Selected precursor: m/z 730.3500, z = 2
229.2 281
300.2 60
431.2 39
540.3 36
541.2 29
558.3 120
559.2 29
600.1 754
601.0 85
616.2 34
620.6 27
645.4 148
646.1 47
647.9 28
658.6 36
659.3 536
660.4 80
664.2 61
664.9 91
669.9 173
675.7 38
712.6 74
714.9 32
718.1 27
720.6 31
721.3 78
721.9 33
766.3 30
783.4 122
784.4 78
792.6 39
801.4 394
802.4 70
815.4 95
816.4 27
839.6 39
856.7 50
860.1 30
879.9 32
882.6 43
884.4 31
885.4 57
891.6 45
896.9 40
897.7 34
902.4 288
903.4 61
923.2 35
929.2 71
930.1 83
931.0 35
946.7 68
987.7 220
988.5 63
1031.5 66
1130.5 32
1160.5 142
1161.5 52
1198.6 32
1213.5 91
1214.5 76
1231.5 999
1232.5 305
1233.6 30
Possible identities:
#1 SNGADLSGVTEEAPL, confident
Modified residues: none; Elemental formula: C60H98N16O26; Calculated monoisotopic mass: 1458.6838 Da; Precursor error: +1.1 ppm; Intensity explained: 57%; Backbone bonds with an ion: 6 of 14; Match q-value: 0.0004; Protein: Alpha-1-antitrypsin (SERPINA1, P01009); Species: Homo sapiens; Residues the ladder does not order: S1-A4, D5-S7, G8-V9, T10-E11, P14-L15
Peak annotations: y2 = 229.2 | y3 = 300.2 | y5 or b6 = 558.3 | b7 = 645.4 | y6 = 659.3 | y6 M+1 = 660.4 | b9-H2O = 783.4 | b9 = 801.4 | b9 M+1 = 802.4 | y8 = 815.4 | y8 M+1 = 816.4 | b10-NH3 = 885.4 | y9 or b10 = 902.4 | b11 = 1031.5 | y11 = 1130.5 | b12 = 1160.5 | b12 M+1 = 1161.5 | b13-H2O = 1213.5 | b13 = 1231.5 | b13 M+1 = 1232.5

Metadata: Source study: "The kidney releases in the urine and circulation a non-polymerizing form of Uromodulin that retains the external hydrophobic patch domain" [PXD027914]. Sample organism: Homo sapiens. Experimental condition: method: Orbitrap Fusion Lumos, chymotrypsin digest, CID. Proteins were digested with chymotrypsin. The fragmentation method was CID. Fragment m/z values are accurate only to about 0.5.